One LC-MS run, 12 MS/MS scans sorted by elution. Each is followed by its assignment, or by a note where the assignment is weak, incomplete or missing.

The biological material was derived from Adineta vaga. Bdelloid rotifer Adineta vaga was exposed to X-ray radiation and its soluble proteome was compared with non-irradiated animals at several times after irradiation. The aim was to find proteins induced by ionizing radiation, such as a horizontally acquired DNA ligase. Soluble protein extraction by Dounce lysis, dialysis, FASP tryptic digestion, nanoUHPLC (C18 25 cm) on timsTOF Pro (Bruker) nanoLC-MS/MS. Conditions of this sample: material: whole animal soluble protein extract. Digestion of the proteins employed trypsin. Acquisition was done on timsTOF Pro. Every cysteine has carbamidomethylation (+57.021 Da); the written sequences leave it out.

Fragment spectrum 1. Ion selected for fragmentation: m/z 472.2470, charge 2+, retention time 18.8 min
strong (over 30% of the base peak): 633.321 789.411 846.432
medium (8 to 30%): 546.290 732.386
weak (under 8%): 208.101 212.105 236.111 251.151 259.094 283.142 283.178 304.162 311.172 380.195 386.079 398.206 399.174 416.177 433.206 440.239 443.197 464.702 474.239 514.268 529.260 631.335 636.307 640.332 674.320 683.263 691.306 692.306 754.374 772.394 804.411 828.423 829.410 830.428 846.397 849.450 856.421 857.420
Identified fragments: 304.162 (y2 +ER) | 433.206 (y3 +E) | 546.290 (y4 +L) | 633.321 (y5 +S) | 732.386 (y6 +V) | 789.411 (y7 +G) | 846.432 (y8 +G) | 212.105 (b3 +PGG) | 311.172 (b4 +V) | 398.206 (b5 +S) | 640.332 (b7 +LE) | 416.177 (y3-NH3) | 529.260 (y4-NH3) | 828.423 (y8-H2O) | 829.410 (y8-NH3) | 380.195 (b5-H2O) | 283.178 (a4) | 259.094 (internal-EE)
First choice: PGGVSLEER
Certainty: confident
Other possibilities: none found
Neutral mass: 942.479 Da; Stretches of unproven order: E8-R9

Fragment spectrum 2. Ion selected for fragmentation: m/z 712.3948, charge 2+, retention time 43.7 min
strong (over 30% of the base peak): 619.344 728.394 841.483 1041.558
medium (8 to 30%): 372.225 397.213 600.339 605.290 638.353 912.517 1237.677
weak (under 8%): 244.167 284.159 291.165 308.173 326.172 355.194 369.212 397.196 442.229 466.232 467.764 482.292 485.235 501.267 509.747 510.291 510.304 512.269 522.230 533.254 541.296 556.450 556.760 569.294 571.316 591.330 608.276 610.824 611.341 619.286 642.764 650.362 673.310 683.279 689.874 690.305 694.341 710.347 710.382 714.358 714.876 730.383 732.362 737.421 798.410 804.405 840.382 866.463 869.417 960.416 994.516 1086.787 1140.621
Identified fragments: no ion series assigned
First choice: none found
Neutral mass: 1422.775 Da

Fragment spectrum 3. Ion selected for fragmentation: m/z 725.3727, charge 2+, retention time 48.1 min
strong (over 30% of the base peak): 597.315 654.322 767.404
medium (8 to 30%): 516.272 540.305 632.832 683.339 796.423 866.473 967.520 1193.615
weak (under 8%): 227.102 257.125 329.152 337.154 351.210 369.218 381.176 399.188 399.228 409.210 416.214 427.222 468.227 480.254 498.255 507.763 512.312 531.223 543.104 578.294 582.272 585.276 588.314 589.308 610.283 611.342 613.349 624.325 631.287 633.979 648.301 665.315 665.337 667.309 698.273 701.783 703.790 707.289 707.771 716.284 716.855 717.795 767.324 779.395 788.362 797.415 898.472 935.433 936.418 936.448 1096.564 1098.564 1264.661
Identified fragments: 329.152 (y3 +D(-h2o)GR) | 654.322 (y6 +PLD) | 767.404 (y7 +I) | 866.473 (y8 +V) | 967.520 (y9 +T) | 1096.564 (y10 +E) | 1193.615 (y11 +P) | 597.315 (y11²⁺) | 1264.661 (y12 +A) | 632.832 (y12²⁺) | 257.125 (b3 +GQA) | 683.339 (b7) | 796.423 (b8 +I) | 588.314 (y11-H2O²⁺) | 624.325 (y12-NH3²⁺) | 337.154 (b4-NH3) | 779.395 (b8-NH3) | 716.855 (p-NH3²⁺) | 227.102 (internal-PE) | 399.188 (internal-APET) | 427.222 (internal-PETV) | 540.305 (internal-PETVI)
First choice: GQAPETVIPLDD(-h2o)GR
Certainty: leaning
Other possibilities: GQAPETVIPLD(-h2o)DGR, doubtful
Neutral mass: 1448.731 Da

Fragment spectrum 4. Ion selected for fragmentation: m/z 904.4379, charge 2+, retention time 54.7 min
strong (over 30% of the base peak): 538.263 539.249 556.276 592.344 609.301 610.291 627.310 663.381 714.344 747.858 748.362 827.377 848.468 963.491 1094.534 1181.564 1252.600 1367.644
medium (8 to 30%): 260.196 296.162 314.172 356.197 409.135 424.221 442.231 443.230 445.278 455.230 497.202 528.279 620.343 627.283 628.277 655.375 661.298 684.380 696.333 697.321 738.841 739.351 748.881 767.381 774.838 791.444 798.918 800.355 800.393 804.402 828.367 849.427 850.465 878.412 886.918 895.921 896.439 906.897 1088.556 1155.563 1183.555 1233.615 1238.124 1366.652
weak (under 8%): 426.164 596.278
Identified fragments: 260.196 (y2 +LK) | 445.278 (y4 +NA) | 592.344 (y5 +F) | 663.381 (y6 +A) | 791.444 (y7 +Q) | 848.468 (y8 +G) | 963.491 (y9 +N(deam)) | 1094.534 (y10 +M) | 1181.564 (y11 +S) | 1252.600 (y12 +A) | 1366.652 (y13 +N) | 747.858 (y14²⁺ +Q) | 804.402 (y15²⁺ +L) | 314.172 (b3 +EAL) | 442.231 (b4 +Q) | 556.276 (b5 +N) | 627.310 (b6 +A) | 714.344 (b7 +S) | 738.841 (y14-H2O²⁺) | 739.351 (y14-NH3²⁺) | 296.162 (b3-H2O) | 424.221 (b4-H2O) | 538.263 (b5-H2O) | 539.249 (b5-NH3) | 609.301 (b6-H2O) | 610.291 (b6-NH3) | 696.333 (b7-H2O) | 697.321 (b7-NH3) | 827.377 (b8-H2O) | 828.367 (b8-NH3) | 528.279 (a5) | 895.921 (p-NH3²⁺) | 356.197 (internal-LQN) | 748.362 (y14²⁺ isotope) | 1367.644 (y13 isotope)
First choice: EALQNASMN(deam)GQAFNALK
Certainty: confident
Other possibilities: none found
Neutral mass: 1806.861 Da; Stretches of unproven order: E1-A2, N14-A15, L16-K17

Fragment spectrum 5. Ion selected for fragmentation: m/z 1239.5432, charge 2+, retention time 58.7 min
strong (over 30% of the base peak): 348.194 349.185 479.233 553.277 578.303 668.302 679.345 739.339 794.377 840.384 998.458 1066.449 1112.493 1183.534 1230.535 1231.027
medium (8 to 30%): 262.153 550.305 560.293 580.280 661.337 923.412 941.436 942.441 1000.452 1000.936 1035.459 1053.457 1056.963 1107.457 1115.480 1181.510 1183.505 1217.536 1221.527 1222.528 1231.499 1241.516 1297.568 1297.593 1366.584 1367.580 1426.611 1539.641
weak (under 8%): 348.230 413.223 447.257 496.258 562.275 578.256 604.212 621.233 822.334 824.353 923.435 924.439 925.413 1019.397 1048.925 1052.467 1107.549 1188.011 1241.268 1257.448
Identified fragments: 348.194 (b3 +TFV) | 479.233 (b4 +M) | 578.303 (b5 +V) | 679.345 (b6 +T) | 794.377 (b7 +D) | 923.412 (b8 +E) | 1052.467 (b9 +E) | 1181.510 (b10 +E) | 1367.580 (b12 +N(deam)A) | 1539.641 (b14 +DG) | 560.293 (b5-H2O) | 661.337 (b6-H2O) | 550.305 (a5) | 1230.535 (p-NH3²⁺) | 1231.027 (p-NH3²⁺ isotope)
First choice: TFVMVTDEEEN(deam)ADGKTADGFSGR selected as M+1
Certainty: tentative
Other possibilities: TFVMVTDEEENADGKTADGFSGR selected as M+2, doubtful
Neutral mass: 2477.072 Da (M+1 peak)

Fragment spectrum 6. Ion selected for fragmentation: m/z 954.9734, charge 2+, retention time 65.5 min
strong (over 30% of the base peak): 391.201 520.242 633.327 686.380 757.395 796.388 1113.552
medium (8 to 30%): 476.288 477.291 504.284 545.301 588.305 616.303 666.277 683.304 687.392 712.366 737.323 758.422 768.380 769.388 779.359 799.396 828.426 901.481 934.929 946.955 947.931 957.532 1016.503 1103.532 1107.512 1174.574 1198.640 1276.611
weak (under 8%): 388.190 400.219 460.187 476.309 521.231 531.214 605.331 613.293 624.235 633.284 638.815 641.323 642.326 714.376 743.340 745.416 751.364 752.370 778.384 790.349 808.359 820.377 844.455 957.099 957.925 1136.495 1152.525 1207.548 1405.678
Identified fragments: no ion series assigned
First choice: no reliable match
Neutral mass: 1907.932 Da

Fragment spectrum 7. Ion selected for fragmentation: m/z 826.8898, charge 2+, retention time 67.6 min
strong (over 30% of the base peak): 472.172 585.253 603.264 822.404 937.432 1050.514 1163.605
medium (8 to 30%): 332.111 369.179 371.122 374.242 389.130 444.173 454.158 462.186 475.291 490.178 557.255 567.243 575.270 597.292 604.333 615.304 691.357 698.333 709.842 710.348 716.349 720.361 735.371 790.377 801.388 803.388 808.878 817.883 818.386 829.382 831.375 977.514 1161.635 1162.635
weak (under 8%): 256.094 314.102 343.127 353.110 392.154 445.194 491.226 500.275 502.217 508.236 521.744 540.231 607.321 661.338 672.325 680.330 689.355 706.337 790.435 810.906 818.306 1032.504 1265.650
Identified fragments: 374.242 (y3 +LNK) | 604.333 (y5 +E(me)S) | 735.371 (y6 +M) | 822.404 (y7 +S) | 937.432 (y8 +D) | 1050.514 (y9 +I) | 1163.605 (y10 +L) | 661.338 (y12²⁺ +GT) | 332.111 (b3 +TDD) | 389.130 (b4 +G) | 490.178 (b5 +T) | 603.264 (b6 +L) | 716.349 (b7 +I) | 831.375 (b8 +D) | 1032.504 (y9-H2O) | 709.842 (y13-H2O²⁺) | 710.348 (y13-NH3²⁺) | 314.102 (b3-H2O) | 371.122 (b4-H2O) | 472.172 (b5-H2O) | 585.253 (b6-H2O) | 698.333 (b7-H2O) | 462.186 (a5) | 575.270 (a6) | 817.883 (p-H2O²⁺) | 818.386 (p-NH3²⁺)
First choice: TDDGTLIDSME(me)SLNK
Certainty: tentative
Other possibilities: TDDGTLIDSMESLNK(me), doubtful
Neutral mass: 1651.765 Da

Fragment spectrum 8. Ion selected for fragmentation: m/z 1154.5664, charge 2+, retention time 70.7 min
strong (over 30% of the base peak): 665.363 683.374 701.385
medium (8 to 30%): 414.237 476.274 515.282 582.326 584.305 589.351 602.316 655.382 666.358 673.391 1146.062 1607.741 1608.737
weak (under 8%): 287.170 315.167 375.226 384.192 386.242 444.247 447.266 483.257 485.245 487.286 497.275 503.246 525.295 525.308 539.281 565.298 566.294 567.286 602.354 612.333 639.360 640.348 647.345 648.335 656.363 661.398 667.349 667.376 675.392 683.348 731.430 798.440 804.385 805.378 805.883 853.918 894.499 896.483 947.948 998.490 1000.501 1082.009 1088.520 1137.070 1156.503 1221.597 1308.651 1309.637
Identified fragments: no ion series assigned
First choice: no peptide assigned
Neutral mass: 2307.118 Da

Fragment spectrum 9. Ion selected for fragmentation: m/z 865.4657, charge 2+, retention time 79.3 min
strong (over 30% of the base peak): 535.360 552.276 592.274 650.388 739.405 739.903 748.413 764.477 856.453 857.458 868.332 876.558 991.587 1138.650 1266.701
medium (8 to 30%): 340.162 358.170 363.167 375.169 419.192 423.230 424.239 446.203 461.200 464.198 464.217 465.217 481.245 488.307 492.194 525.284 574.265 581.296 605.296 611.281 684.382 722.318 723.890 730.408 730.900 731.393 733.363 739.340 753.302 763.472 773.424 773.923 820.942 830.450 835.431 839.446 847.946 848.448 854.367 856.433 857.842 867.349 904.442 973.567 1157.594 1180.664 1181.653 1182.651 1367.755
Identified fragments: no ion series assigned
First choice: unidentified
Neutral mass: 1728.917 Da

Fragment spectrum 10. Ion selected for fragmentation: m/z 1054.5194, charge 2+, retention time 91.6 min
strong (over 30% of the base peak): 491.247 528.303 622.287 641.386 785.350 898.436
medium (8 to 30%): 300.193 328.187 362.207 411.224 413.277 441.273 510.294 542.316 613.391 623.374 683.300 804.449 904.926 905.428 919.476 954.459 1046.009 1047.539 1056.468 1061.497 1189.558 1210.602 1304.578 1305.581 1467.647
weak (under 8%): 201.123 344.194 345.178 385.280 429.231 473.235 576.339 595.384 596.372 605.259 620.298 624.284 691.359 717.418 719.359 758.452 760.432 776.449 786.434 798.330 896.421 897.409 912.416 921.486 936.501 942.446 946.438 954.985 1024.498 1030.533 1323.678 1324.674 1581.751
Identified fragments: no ion series assigned
First choice: unassigned
Neutral mass: 2107.024 Da

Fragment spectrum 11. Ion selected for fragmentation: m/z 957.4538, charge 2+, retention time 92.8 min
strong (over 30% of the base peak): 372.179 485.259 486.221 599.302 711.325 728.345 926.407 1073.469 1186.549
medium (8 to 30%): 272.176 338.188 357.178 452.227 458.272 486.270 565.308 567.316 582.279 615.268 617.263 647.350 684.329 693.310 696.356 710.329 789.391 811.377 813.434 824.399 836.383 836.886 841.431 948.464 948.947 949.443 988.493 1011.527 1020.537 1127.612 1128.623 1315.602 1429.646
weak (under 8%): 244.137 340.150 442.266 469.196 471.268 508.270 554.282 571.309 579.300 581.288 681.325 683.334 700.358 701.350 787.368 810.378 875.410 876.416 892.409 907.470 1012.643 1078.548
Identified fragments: no ion series assigned
First choice: unassigned
Neutral mass: 1912.893 Da

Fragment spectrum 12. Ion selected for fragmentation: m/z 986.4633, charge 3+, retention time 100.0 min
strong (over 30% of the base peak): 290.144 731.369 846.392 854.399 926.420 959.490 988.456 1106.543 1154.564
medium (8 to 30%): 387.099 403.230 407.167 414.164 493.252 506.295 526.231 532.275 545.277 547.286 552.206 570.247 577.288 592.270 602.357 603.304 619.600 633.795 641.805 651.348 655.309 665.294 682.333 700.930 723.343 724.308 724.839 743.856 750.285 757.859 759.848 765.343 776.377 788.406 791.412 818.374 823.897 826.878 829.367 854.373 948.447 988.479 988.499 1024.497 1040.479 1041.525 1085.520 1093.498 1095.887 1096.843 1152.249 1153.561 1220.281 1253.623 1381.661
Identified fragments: no ion series assigned
First choice: unassigned
Neutral mass: 2956.368 Da